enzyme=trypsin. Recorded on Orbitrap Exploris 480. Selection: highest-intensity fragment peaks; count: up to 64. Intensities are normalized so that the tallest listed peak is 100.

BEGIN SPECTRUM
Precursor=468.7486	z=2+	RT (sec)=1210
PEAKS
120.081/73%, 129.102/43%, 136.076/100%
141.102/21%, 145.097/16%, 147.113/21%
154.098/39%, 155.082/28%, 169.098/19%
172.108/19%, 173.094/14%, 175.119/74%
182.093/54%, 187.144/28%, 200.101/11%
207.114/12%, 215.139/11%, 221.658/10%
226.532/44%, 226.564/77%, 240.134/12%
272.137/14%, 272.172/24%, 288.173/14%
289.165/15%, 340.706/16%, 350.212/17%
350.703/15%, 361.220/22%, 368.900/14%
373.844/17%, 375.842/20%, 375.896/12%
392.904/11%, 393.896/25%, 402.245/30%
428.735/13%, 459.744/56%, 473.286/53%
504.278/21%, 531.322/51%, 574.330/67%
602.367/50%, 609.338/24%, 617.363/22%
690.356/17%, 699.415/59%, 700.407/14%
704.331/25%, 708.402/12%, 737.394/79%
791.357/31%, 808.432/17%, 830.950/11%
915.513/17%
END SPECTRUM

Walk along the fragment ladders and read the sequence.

The neutral mass of the precursor (m/z 468.7486, 2+) is 935.483 Da.

We read the y series from the C-terminus, starting from water plus a proton (19.018):
y1 175.119: +156.101 = R
y2 289.165: +114.046 = N
y3 402.245: +113.080 = L/I
y4 473.286: +71.041 = A
y5 574.330: +101.044 = T
y6 737.394: +163.064 = Y
y7 808.432: +71.038 = A
Step from the final y ion to the whole peptide (MH+): 128.06 = Q

The peptide that matches is QAYTALNR, with a calculated mass of 935.482 Da. The steps do not tell L from I, so the letters chosen there are not shown by the ladders.

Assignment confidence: confident, 99%
Fragment assignments: 136.076 = imm. Y; 172.108 = a2+; 175.119 = y1+; 182.093 = b2-H2O+; 200.101 = b2+; 272.137 = y2-NH3+; 289.165 = y2+; 402.245 = y3+; 459.744 = prec-H2O++; 473.286 = y4+; 574.330 = y5+; 737.394 = y6+; 808.432 = y7+
Probably co-isolated: TLKHEVPAAVSVR/3 at m/z 469.61, with 215.139 = b2+; 361.220 = y3+; 531.322 = y5+; 602.367 = y6+; 609.338 = b5+; 699.415 = y7+; 708.402 = b6+